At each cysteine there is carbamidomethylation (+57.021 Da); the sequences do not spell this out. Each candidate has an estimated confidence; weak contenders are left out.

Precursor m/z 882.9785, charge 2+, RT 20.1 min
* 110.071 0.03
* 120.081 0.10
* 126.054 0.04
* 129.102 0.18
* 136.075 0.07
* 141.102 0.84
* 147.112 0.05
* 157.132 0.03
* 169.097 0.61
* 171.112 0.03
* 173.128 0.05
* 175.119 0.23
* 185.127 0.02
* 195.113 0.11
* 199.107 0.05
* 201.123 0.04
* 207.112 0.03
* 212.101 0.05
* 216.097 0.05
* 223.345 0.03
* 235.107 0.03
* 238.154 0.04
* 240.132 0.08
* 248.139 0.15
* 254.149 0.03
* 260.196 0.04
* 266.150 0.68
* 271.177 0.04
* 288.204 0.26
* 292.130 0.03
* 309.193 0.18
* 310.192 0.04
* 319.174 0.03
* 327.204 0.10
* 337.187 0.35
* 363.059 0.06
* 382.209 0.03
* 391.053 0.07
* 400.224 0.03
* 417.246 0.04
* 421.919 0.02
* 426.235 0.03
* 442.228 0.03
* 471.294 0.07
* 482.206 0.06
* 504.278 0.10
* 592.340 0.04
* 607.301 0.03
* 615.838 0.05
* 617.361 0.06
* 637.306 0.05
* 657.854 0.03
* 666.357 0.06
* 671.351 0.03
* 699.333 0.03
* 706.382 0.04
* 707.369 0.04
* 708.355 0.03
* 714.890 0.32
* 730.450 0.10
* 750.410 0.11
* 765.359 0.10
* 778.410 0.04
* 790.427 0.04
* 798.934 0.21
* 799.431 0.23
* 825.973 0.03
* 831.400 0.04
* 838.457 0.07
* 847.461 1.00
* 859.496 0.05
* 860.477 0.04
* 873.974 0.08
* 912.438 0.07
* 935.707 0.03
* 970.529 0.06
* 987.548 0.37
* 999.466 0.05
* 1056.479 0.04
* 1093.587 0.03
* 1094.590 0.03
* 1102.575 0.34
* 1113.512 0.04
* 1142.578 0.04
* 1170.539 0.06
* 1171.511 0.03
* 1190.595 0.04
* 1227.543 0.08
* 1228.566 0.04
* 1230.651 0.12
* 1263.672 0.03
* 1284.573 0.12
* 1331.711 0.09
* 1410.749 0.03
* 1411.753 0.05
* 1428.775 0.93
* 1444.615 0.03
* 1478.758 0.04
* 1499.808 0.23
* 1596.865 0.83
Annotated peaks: 175.12 (y1 +R); 288.20 (y2 +I); 417.25 (y3 +E); 504.28 (y4 +S); 617.36 (y5 +L); 730.45 (y6 +L); 859.50 (y7 +E); 987.55 (y8 +Q); 1102.58 (y9 +D); 615.84 (y10 2+ +K); 1331.71 (y11 +T); 666.36 (y11 2+); 1428.78 (y12 +P); 714.89 (y12 2+); 1499.81 (y13 +A); 750.41 (y13 2+); 1596.87 (y14 +P); 798.93 (y14 2+); 847.46 (y15 2+ +P); 169.10 (b2 +AP); 266.15 (b3 +P); 337.19 (b4 +A); 778.41 (b8); 271.18 (y2-NH3); 970.53 (y8-NH3); 657.85 (y11-NH3 2+); 1410.75 (y12-H2O); 1411.75 (y12-NH3); 706.38 (y12-NH3 2+); 790.43 (y14-NH3 2+); 838.46 (y15-H2O 2+); 248.14 (b3-H2O); 319.17 (b4-H2O); 141.10 (a2); 238.15 (a3); 309.19 (a4); 873.97 (prec-H2O 2+); 171.11 (internal PT-CO); 173.13 (internal LS-CO); 195.11 (internal PP); 199.11 (internal PT); 201.12 (internal LS); 327.20 (internal PTK); 442.23 (internal PTKD); 699.33 (internal PTKDQE); 799.43 (y14 2+ isotope)
Putative IDs:
* APPAPTKDQELLSEIR [high]
Mods: none; Formula: C77H129N21O26; Calculated monoisotopic mass: 1763.9418 Da; Share of listed intensity explained: 78%; Organism: Vibrio cholerae; Residues the ladder does not order: none

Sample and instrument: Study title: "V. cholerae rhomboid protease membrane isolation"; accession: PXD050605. Organism(s): Vibrio cholerae O1 biovar El Tor str. N16961. Membrane fractions of Vibrio cholerae wild type, a glpG deletion mutant and an rssP insertion mutant were compared by label-free proteomics. The aim was to find proteins that need the rhomboid proteases GlpG or RssP for membrane localization. Sample details: strain: N16961; material: membrane fraction; fraction: gel band 10. Digestion protease: trypsin. Spectrometer: Orbitrap Fusion Lumos.